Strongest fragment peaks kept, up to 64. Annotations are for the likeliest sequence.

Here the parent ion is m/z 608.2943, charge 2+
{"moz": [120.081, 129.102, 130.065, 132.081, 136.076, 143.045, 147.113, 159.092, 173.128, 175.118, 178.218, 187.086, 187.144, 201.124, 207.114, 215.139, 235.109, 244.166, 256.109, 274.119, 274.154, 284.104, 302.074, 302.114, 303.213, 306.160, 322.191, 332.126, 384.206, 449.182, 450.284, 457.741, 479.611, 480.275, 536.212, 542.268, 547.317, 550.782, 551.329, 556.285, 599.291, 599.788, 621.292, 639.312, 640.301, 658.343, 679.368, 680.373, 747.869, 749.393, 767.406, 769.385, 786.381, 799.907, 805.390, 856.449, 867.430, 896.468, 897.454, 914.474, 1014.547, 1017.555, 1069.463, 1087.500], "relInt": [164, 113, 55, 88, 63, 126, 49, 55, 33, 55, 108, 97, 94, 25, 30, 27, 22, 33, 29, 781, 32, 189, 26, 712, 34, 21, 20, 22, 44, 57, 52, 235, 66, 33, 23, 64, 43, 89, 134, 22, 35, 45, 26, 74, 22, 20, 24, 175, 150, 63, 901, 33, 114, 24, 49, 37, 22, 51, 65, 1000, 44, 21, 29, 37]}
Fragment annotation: 120.081 -> imm. F | 129.102 -> y1-H2O | 147.113 -> y1 | 159.092 -> imm. W | 207.114 -> int FS-CO | 235.109 -> int FS | 274.119 -> a2 | 284.104 -> b2-H2O | 302.114 -> b2 | 303.213 -> y2 | 384.206 -> y6^2 | 449.182 -> b3 | 450.284 -> y3 | 457.741 -> y7^2 | 536.212 -> b4 | 542.268 -> y8-NH3^2 | 550.782 -> y8^2 | 551.329 -> y4 | 599.291 -> parent-H2O^2 | 599.788 -> parent-NH3^2 | 680.373 -> y5 | 749.393 -> y6-H2O | 767.406 -> y6 | 896.468 -> y7-H2O | 897.454 -> y7-NH3 | 914.474 -> y7 | 1069.463 -> b8
ID: DWFSETFRK
Estimated probability: 0.99
Formula: C57H78N14O16
Monoisotopic mass: 1214.5720 Da
Error: +1.7 ppm
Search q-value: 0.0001
Stretches of unproven order: none

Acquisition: The sample under study is from Macaca mulatta. Sample details: material: depleted plasma; health: cortical injury of primary motor cortex; time: 14 days after injury (before second infusion). Protein cleavage by trypsin. The mass spectrometer used was Orbitrap Fusion Lumos, with HCD as the fragmentation method.